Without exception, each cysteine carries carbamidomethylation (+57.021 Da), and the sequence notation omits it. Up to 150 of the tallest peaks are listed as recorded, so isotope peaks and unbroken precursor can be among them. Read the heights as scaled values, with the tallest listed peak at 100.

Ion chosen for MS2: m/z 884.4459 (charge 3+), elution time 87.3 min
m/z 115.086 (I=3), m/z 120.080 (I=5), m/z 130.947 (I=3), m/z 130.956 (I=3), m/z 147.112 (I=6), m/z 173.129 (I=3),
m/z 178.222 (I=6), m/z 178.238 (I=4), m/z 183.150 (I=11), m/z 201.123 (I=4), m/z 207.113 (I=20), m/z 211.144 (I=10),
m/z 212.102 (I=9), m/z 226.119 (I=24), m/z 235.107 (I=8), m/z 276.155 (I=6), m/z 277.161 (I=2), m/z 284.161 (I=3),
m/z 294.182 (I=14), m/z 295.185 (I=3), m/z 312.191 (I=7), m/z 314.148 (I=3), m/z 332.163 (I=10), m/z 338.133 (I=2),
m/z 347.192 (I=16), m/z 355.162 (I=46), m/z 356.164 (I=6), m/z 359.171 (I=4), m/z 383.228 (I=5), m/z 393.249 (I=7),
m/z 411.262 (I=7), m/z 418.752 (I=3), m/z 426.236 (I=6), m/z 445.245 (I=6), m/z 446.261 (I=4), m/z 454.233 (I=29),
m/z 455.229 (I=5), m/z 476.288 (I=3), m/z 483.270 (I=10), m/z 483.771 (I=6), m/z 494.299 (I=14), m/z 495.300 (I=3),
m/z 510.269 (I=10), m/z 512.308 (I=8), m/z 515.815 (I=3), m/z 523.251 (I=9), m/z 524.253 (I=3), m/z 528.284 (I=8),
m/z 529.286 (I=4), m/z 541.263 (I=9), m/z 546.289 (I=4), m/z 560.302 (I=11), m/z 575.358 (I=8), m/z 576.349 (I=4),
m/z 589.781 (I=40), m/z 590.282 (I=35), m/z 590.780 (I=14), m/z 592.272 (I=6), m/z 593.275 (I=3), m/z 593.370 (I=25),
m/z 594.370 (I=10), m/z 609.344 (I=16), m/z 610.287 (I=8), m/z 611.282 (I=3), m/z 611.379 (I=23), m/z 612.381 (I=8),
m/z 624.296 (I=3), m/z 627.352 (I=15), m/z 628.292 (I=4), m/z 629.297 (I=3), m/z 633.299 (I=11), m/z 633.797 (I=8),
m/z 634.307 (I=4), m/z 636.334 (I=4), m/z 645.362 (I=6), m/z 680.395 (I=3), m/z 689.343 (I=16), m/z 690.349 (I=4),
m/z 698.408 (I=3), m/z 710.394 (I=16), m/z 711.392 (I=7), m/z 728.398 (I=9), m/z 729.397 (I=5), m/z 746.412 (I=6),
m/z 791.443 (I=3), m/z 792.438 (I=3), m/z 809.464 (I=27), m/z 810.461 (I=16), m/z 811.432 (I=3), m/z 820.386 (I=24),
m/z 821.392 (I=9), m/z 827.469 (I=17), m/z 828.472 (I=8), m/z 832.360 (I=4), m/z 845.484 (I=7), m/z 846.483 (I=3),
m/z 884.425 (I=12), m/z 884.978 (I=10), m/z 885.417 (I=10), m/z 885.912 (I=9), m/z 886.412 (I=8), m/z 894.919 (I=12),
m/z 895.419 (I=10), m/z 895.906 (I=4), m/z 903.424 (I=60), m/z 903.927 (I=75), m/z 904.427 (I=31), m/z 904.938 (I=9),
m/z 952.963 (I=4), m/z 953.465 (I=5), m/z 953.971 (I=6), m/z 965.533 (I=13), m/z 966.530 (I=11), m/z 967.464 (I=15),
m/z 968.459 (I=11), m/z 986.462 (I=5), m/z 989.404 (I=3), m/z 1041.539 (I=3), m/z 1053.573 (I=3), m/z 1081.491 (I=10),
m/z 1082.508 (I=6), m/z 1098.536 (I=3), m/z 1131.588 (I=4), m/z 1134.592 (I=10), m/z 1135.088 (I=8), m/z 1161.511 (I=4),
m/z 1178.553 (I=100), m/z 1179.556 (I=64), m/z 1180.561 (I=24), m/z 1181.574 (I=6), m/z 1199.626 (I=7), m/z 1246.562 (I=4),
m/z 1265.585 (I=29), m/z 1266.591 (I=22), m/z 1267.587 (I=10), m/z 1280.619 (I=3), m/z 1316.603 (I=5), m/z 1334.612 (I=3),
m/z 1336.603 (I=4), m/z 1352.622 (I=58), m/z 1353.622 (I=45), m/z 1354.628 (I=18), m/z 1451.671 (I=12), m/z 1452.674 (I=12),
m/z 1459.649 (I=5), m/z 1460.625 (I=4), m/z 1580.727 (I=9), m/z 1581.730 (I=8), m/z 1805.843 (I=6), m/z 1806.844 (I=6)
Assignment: SFPITVTVPQEVSSPDFMENAVEK, 0.90
PTMs: none; Molecular formula: C118H183N27O40S; Calculated monoisotopic mass: 2650.2836 Da; Precursor mass error: +12.1 ppm; Backbone bonds with an ion: 15 of 23; Measured neutral mass: 2650.316 Da; Peptide ends: one end was not made by the enzyme; Order not fixed by the main ion series: S1-F2, P9-E11, V12-D16, A21-V22
Ions assigned:
120.080	immonium F
147.112	y1
207.113	a2
235.107	b2
276.155	y2
277.161	y2 M+1
294.182	internal-PIT-H2O
295.185	internal-PIT-H2O M+1
312.191	internal-PIT
314.148	b3-H2O
332.163	b3
355.162	internal-PQE
356.164	internal-PQE M+1
411.262	internal-PITV
426.236	internal-TVPQ
445.245	b4
446.261	y4
454.233	internal-VPQE
512.308	internal-PITVT
528.284	b5-H2O
529.286	b5-H2O M+1
541.263	internal-PQEVS
546.289	b5
560.302	y5
611.379	internal-PITVTV
612.381	internal-PITVTV M+1
627.352	b6-H2O
628.292	internal-PQEVSS
629.297	internal-PQEVSS M+1
645.362	b6
689.343	y6
690.349	y6 M+1
728.398	b7-H2O
729.397	b7-H2O M+1
746.412	b7
820.386	y7
821.392	y7 M+1
827.469	b8-H2O
828.472	b8-H2O M+1
845.484	b8
846.483	b8 M+1
894.919	y16-H2O++
895.419	y16-H2O++ M+1
903.927	y16++
904.427	y16++ M+1
953.465	y17++
953.971	y17++ M+1
967.464	y8
968.459	y8 M+1
1053.573	b10-NH3
1161.511	y10-H2O
1199.626	b11

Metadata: Enzymatic digestion was performed using trypsin. The measurements used Orbitrap Fusion Lumos as the mass spectrometer and HCD for fragmentation.